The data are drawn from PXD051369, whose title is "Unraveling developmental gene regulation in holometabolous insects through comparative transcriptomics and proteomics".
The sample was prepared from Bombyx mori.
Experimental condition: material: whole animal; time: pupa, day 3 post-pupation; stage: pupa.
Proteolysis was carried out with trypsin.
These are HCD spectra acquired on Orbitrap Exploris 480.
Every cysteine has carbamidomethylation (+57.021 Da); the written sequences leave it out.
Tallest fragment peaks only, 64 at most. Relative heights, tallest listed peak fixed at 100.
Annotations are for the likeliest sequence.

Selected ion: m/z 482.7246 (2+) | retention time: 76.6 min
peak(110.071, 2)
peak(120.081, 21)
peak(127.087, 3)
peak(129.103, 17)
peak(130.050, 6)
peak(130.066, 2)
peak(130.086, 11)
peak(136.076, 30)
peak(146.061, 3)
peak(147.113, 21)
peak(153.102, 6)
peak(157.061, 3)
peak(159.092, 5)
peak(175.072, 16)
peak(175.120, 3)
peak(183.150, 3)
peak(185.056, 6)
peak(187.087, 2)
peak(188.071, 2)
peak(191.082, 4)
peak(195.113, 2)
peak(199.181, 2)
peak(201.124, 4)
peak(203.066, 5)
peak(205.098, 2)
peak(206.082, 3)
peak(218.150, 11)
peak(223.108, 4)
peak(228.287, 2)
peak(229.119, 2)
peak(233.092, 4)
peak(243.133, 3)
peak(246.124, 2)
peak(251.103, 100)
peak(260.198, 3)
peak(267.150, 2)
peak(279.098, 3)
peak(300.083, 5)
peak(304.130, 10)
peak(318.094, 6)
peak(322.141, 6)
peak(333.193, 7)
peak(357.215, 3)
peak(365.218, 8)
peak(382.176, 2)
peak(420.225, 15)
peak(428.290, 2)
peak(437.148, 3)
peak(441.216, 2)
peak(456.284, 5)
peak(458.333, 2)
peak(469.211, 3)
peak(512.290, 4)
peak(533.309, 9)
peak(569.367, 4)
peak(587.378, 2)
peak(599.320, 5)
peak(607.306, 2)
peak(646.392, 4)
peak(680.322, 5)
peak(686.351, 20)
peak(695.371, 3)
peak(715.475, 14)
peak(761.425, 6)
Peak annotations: {"147.113": "y1 +K", "218.150": "y2 +A", "365.218": "y3 +F", "512.290": "y4 +F", "599.320": "y5 +S", "686.351": "y6 +S", "279.098": "b2 +DY", "129.103": "y1-H2O", "130.086": "y1-NH3", "201.124": "y2-NH3", "251.103": "a2", "157.061": "int(SS-H2O)", "175.072": "int(SS)", "304.130": "int(SSF-H2O)", "322.141": "int(SSF)", "382.176": "int(SFF)", "469.211": "int(SSFF)", "120.081": "Imm-F", "136.076": "Imm-Y"}
Candidates:
- DYSSFFAK: 99%
PTMs: none; Elemental formula: C46H61N9O14; Calculated monoisotopic mass: 963.4338 Da; Precursor mass error: +0.9 ppm; Bonds covered: 6 of 7; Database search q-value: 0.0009; Observed mass: 963.435 Da; Residues the ladder does not order: D1-Y2
Likely co-fragmented peptide: NSDLISWK (2+), giving y2 333.193, y3 420.225, y4 533.309, y5 646.392, y6 761.425